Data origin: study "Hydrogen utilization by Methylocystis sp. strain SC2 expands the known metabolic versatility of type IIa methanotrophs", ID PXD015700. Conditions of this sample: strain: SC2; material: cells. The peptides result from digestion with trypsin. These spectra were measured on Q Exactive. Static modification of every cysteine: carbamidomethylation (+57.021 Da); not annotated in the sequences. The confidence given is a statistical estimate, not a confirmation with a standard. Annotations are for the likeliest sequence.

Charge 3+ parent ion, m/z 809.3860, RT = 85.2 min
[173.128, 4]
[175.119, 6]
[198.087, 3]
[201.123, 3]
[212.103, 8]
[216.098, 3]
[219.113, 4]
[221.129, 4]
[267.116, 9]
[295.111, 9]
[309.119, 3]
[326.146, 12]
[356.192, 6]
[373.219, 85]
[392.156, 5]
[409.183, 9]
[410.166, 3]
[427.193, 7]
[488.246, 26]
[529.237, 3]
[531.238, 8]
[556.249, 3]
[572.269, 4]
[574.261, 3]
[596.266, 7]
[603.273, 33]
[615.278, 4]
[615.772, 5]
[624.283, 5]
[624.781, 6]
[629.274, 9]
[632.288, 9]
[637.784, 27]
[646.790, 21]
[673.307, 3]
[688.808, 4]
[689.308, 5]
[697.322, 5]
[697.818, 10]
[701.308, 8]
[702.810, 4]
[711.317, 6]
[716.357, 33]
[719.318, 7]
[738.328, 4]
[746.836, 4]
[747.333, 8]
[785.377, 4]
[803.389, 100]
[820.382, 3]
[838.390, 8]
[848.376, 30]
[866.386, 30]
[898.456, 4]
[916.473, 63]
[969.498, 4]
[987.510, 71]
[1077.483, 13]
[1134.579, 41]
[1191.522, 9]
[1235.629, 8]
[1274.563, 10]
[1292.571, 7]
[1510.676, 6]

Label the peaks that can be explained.
mz,ion
173.128,int(LS-CO)
175.119,y1
198.087,int(NT-H2O)
201.123,int(LS)
212.103,int(PN)
216.098,int(NT)
219.113,int(FA)
267.116,a2
295.111,b2
326.146,int(HTS)
356.192,y3-NH3
373.219,y3
427.193,int(PNNT)
488.246,y4
531.238,b4
574.261,int(PNNTF)
596.266,b10^2
632.288,b5
637.784,b11-H2O^2
646.790,b11^2
701.308,b6-H2O
711.317,b12-H2O^2
719.318,b6
746.836,b13-H2O^2
747.333,b13-NH3^2
785.377,y7-H2O
803.389,y7
838.390,a7
848.376,b7-H2O
866.386,b7
898.456,y8-H2O
916.473,y8
969.498,y9-H2O
987.510,y9
1077.483,b9
1134.579,y10
1191.522,b10
1235.629,y11
1274.563,b11-H2O
1292.571,b11
1510.676,b13

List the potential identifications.
1. MYVHTSFPNNTFALDLSDPTR	confident, 99%